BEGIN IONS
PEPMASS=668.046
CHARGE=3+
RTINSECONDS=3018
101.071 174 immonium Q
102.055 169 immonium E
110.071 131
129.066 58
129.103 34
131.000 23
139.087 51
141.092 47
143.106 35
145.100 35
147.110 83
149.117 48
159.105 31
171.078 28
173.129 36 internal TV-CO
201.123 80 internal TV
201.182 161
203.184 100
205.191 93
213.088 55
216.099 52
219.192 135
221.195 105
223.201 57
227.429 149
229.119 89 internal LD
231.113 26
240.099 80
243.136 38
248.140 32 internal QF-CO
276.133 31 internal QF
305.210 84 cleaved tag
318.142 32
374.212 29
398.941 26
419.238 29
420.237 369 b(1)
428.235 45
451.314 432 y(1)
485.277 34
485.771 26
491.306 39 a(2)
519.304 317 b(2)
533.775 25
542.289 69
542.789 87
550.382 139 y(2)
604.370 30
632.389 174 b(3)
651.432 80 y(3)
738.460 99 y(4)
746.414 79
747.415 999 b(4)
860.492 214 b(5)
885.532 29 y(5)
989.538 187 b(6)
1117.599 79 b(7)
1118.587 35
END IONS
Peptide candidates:
1. [iTRAQ8plex]-DVLDIEQFSTVK[iTRAQ8plex] [99%]
Modifications: an iTRAQ 8-plex tag on the N-terminus and an iTRAQ 8-plex tag on K12
Chemical formula: C76[13C]14H148N20[15N]2O28
Bonds covered: 11 of 11
Observed mass: 2001.116 Da

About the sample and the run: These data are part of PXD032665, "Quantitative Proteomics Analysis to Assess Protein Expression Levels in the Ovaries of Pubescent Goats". Biological source: Capra hircus. Proteins were cut into peptides with trypsin. Analysis was carried out on Q Exactive HF.